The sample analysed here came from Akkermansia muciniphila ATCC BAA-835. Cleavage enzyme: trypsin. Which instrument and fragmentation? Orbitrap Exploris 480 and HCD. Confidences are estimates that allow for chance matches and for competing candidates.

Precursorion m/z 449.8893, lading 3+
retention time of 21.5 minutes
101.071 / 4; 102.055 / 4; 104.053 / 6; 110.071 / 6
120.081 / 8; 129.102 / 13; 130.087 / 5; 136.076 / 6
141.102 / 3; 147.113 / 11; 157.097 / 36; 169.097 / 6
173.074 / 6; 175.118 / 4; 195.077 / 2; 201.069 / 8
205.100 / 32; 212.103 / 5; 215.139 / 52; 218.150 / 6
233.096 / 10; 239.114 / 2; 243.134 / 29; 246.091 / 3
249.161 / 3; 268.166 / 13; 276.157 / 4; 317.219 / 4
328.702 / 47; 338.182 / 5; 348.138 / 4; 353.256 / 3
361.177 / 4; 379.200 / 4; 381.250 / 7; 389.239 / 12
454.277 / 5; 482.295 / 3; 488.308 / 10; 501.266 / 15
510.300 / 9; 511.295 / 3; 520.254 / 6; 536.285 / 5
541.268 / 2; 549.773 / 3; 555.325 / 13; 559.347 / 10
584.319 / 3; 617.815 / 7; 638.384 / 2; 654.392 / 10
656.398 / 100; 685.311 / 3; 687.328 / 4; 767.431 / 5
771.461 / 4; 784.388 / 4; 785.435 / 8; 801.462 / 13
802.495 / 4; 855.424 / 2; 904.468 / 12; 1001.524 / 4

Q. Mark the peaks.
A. {"y1": 147.113, "y2": 218.150, "y3": 317.219, "y4": 454.277, "y5": 555.325, "y6": 654.392, "y7": 801.462, "y8": 904.468, "y9": 1001.524, "y9++": 501.266, "b2": 233.096, "y1-H2O": 129.102, "y1-NH3": 130.087, "y10-NH3++": 549.773, "a2": 205.100, "internal-VTH": 338.182, "internal-PCF": 348.138, "internal-PCFVTH": 685.311, "imm. M": 104.053, "imm. H": 110.071, "imm. F": 120.081}

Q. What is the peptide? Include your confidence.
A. TMNPCFVTHVAK
Confidence: confident